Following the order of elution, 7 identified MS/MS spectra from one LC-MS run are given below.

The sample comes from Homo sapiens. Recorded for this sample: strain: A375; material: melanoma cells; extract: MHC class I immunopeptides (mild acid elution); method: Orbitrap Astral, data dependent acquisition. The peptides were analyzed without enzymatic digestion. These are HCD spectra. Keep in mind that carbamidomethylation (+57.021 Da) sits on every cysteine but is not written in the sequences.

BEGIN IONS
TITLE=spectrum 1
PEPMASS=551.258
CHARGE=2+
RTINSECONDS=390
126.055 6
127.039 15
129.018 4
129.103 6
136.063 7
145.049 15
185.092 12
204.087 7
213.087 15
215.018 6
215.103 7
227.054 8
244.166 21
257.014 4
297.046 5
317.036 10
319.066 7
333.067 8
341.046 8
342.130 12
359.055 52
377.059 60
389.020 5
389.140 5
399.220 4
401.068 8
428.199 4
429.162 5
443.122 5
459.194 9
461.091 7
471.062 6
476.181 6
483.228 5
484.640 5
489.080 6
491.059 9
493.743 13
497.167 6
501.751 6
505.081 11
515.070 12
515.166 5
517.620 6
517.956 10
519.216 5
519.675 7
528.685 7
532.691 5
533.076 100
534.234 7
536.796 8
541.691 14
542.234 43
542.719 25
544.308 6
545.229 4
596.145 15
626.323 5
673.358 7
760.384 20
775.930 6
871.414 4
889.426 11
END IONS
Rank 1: DPESEQTAPK
Posterior probability: 0.99
Runners-up: none
Bond coverage: 6 of 9 | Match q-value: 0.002 | Protein match: Rho GTPase-activating protein 31 (ARHGAP31, Q2M1Z3)
Peak labels:
y(1)-H2O 129.103
a(2) 185.092
b(2) 213.087
y(2) 244.166
b(3) 342.130
y(4)-NH3 399.220
b(4) 429.162
y(9)(2+) 493.743
y(5) 544.308
y(6) 673.358
y(7) 760.384
y(8)-H2O 871.414
y(8) 889.426

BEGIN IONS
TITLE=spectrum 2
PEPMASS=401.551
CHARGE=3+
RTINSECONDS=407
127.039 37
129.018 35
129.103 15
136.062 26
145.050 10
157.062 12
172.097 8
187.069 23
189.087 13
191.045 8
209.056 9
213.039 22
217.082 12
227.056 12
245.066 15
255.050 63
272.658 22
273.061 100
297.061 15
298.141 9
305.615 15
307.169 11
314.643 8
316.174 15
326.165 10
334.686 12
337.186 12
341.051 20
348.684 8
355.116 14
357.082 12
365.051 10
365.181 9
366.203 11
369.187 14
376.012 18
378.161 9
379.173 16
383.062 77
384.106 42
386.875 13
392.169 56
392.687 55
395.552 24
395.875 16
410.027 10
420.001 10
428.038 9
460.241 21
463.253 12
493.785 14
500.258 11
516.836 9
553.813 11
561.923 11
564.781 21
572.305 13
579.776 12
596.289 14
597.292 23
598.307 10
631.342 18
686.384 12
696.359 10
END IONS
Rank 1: SENKIPATQKS
Posterior probability: 0.90
Runners-up: none
Bond coverage: 3 of 10 | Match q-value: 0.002 | Protein match: Heat shock factor-binding protein 1 (HSBP1, O75506)
Peak labels:
a(2) 189.087
b(2) 217.082
y(6)-H2O(2+) 307.169
y(6)(2+) 316.174
prec-H2O(3+) 395.552
prec-NH3(3+) 395.875
y(4) 463.253
y(9)(2+) 493.785
b(5) 572.305
y(6) 631.342

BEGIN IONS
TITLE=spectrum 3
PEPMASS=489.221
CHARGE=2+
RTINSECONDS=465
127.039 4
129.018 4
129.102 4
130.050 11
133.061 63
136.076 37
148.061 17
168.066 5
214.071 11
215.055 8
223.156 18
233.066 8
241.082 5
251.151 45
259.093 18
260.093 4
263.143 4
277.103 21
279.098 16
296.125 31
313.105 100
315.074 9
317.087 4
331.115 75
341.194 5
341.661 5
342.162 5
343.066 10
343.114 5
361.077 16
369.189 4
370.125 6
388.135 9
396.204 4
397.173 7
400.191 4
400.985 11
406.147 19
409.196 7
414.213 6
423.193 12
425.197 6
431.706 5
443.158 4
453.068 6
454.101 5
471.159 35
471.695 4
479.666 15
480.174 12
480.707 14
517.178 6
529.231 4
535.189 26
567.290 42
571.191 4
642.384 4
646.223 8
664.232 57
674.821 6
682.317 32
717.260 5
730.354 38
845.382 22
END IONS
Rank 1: DPRSPEYN
Posterior probability: 0.98
Runners-up: none
Bond coverage: 4 of 7 | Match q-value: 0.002 | Protein match: Lysosomal alpha-mannosidase (MAN2B1, O00754)
Peak labels:
y(1) 133.061
Imm-Y 136.076
y(2)-NH3 279.098
y(2) 296.125
a(3) 341.194
b(6)(2+) 341.661
b(3) 369.189
b(7)(2+) 423.193
y(7)(2+) 431.706
prec-NH3(2+) 480.707
int(PRSPE) 567.290
b(6) 682.317
int(PRSPEY) 730.354
b(7) 845.382

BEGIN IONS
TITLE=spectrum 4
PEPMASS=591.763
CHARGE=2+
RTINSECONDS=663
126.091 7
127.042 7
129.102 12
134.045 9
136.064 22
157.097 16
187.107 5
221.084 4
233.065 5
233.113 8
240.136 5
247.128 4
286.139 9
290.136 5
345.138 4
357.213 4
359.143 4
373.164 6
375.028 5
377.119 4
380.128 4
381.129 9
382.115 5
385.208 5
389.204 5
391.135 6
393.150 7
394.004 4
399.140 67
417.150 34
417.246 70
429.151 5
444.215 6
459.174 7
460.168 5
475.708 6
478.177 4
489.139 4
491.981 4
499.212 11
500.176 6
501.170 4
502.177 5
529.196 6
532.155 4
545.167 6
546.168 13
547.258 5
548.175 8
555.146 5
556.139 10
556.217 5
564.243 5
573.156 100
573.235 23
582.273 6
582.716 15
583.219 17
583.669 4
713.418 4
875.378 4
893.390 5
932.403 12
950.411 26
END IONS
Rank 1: EKDYEEVGVD
Posterior probability: 0.90
Runners-up: none
Bond coverage: 4 of 9 | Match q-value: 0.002
Peak labels:
y(1) 134.045
y(2) 233.113
b(2)-H2O 240.136
y(3) 290.136
y(4) 389.204
b(8)(2+) 475.708
b(7)-H2O 875.378
b(7) 893.390
b(8)-H2O 932.403
b(8) 950.411

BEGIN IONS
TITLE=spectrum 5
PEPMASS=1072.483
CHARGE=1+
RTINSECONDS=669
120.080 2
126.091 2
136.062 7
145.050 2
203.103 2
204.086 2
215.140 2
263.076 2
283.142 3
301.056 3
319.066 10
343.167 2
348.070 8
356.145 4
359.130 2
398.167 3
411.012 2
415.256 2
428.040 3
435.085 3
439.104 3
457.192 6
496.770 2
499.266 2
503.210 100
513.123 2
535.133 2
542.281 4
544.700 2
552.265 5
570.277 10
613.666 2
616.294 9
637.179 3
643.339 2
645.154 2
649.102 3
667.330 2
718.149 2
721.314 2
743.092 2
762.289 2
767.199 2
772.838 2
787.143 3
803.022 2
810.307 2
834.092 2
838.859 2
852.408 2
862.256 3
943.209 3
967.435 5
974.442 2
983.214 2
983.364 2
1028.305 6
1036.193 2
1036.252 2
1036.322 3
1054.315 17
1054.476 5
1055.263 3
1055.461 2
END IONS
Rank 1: PEETLPGQDS
Posterior probability: 0.99
Runners-up: none
Bond coverage: 6 of 9 | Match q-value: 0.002 | Protein match: Mitochondrial disaggregase (CLPB, Q9H078)
Peak labels:
int(TL) 215.140
int(PGQ) 283.142
b(3) 356.145
int(PGQD) 398.167
b(4) 457.192
y(5) 503.210
a(5) 542.281
b(5)-H2O 552.265
b(5) 570.277
y(6) 616.294
b(6) 667.330
b(8) 852.408
b(9) 967.435
prec-H2O 1054.476
prec-NH3 1055.461

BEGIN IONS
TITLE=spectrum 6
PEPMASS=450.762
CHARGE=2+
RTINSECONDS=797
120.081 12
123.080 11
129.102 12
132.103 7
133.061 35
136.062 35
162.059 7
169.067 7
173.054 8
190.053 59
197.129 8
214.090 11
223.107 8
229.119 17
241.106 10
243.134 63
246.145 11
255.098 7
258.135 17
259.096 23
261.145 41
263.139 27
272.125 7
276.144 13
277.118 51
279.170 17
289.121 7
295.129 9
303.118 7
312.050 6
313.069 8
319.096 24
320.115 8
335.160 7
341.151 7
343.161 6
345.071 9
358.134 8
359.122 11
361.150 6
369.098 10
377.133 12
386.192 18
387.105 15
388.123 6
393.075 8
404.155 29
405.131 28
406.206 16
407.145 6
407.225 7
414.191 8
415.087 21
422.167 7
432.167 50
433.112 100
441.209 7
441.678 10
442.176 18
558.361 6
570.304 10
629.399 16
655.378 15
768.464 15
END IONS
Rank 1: GDVAKAIIN
Posterior probability: 0.99
Runners-up: none
Bond coverage: 5 of 8 | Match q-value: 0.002 | Protein match: Carboxypeptidase Q (CPQ, Q9Y646)
Peak labels:
y(1) 133.061
b(2) 173.054
y(2)-NH3 229.119
y(2) 246.145
b(6)-NH3(2+) 263.139
b(3) 272.125
b(4) 343.161
y(5) 558.361
y(6) 629.399
b(7) 655.378
b(8) 768.464

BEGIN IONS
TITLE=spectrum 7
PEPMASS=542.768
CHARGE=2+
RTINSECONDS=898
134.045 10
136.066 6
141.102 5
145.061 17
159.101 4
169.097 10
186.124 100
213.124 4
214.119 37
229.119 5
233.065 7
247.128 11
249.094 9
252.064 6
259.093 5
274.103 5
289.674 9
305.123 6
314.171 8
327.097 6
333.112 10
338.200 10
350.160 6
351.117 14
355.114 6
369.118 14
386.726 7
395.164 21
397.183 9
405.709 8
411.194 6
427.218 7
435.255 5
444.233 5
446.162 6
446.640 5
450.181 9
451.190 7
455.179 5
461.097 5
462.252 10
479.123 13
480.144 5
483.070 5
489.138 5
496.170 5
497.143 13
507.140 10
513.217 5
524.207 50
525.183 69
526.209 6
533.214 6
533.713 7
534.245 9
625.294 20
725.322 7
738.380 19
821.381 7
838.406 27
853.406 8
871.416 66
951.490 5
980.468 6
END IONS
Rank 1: NVGTTHDLLD
Posterior probability: 0.90
Runners-up: none
Bond coverage: 4 of 9 | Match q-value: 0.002 | Protein match: Bleomycin hydrolase (BLMH, Q13867)
Peak labels:
y(1) 134.045
a(2) 186.124
b(2) 214.119
y(2)-H2O 229.119
y(2) 247.128
int(GTTH) 397.183
b(8)-NH3(2+) 411.194
b(7) 725.322
b(8)-NH3 821.381
b(8) 838.406
y(8)-H2O 853.406
y(8) 871.416
b(9) 951.490